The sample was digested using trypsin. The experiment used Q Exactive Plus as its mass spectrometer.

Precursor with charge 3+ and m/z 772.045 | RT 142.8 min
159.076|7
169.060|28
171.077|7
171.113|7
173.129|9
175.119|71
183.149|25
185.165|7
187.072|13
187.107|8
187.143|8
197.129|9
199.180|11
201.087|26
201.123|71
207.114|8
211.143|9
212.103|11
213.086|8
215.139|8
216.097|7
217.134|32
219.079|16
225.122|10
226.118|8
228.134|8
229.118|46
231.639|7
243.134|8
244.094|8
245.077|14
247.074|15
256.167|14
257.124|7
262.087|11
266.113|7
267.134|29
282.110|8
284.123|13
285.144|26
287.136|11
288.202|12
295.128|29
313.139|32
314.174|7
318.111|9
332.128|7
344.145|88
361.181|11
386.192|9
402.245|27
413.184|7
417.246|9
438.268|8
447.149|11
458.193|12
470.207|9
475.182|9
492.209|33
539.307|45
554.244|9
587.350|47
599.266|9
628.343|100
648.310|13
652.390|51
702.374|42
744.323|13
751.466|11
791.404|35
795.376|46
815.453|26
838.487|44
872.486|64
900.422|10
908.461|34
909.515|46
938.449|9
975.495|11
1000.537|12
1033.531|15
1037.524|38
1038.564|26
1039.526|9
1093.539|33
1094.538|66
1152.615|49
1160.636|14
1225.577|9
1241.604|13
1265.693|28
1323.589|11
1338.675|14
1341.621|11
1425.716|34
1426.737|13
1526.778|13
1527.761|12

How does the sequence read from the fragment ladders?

Charge 3+ and m/z 772.045 put the neutral mass of the precursor at 2313.113 Da.

Here is the y series, read from the C-terminus and starting from water plus a proton (19.018):
y1 175.119: +156.101 = R
y2 288.202: +113.083 = L/I
y3 402.245: +114.043 = N
y4 539.307: +137.062 = H
y5 652.390: +113.083 = L/I
y6 751.466: +99.076 = V
y7 838.487: +87.021 = S
y8 909.515: +71.028 = A
y9 1038.564: +129.049 = E
y10 1152.615: +114.051 = N
y11 1265.693: +113.078 = L/I
y12 1425.716: +160.023 = C(+57.02)
y13 1526.778: +101.062 = T
Step from the final y ion to the whole peptide (MH+): 787.34 = unidentified residues

Beginning at a proton (1.007), read the b ions from the N-terminus:
b2 229.118: +228.111 = perhaps D + L/I, or E + V, or M + P (order unknown)
b3 344.145: +115.027 = D
b4 475.182: +131.037 = M

b 475.182 plus y 1526.778 differs from the neutral mass plus two protons by 313.17 = unidentified residues

That gives [gap 228.111]DM[gap 313.17]TC[+57.0215]LNEASVLHNLR; these steps do not settle the rest. Any L could be I.

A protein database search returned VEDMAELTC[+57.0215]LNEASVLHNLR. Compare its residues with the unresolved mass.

Gap 228.111 -> VE (228.111)
Gap 313.17 -> AEL (313.164)
The whole peptide comes to 2313.109 Da, against 2313.113 measured.

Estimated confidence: secure, 99%
Peak identities: {"y1": 175.12, "a2": 201.12, "b2": 229.12, "y2": 288.20, "internal-DMA": 318.11, "internal-MAE": 332.13, "b3": 344.15, "y3": 402.25, "b4": 475.18, "y4": 539.31, "y5": 652.39, "y6": 751.47, "y7": 838.49, "y8": 909.52, "y9": 1038.56, "y10": 1152.62, "y11": 1265.69, "y12": 1425.72, "y13": 1526.78}